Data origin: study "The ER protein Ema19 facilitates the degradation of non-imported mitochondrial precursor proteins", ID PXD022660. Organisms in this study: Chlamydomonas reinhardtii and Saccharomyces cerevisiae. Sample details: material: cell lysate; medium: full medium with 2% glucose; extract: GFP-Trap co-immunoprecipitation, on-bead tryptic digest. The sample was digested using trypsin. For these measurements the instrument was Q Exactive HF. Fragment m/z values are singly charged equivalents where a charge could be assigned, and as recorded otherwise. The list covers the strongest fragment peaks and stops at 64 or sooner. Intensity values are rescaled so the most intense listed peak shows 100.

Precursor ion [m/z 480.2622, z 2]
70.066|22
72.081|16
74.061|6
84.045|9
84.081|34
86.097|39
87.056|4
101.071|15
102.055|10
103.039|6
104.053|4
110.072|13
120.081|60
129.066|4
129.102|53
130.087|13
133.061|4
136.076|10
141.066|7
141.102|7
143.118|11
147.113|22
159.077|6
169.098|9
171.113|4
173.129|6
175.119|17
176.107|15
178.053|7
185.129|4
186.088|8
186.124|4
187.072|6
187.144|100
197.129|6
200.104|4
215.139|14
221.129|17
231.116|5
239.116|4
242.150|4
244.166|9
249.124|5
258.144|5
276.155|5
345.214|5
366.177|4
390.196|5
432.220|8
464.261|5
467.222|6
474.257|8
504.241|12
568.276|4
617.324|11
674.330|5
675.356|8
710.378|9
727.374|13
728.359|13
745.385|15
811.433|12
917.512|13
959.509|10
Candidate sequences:
- TIQINNEK - 0.99
PTMs: none | Molecular formula: C40H70N12O15 | Calculated monoisotopic mass: 958.5084 Da | Precursor error: +1.5 ppm | Cleavages seen: 6 of 7 | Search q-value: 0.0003 | Protein match: Nucleoporin NDC1 (NDC1, P32500) | Protein's organism: Saccharomyces cerevisiae | Precursor neutral mass: 958.510 Da
Assigned peaks: 74.061 (a1), 84.045 (immonium E-H2O), 84.081 (immonium K-NH3), 86.097 (immonium L/I), 87.056 (immonium N), 101.071 (immonium Q), 102.055 (immonium E), 129.102 (y1-H2O), 130.087 (y1-NH3), 147.113 (y1), 187.144 (a2), 197.129 (b2-H2O), 215.139 (b2), 258.144 (y2-H2O), 276.155 (y2), 390.196 (y3), 504.241 (y4), 617.324 (y5), 727.374 (y6-H2O), 728.359 (y6-NH3), 745.385 (y6), 959.509 (parent)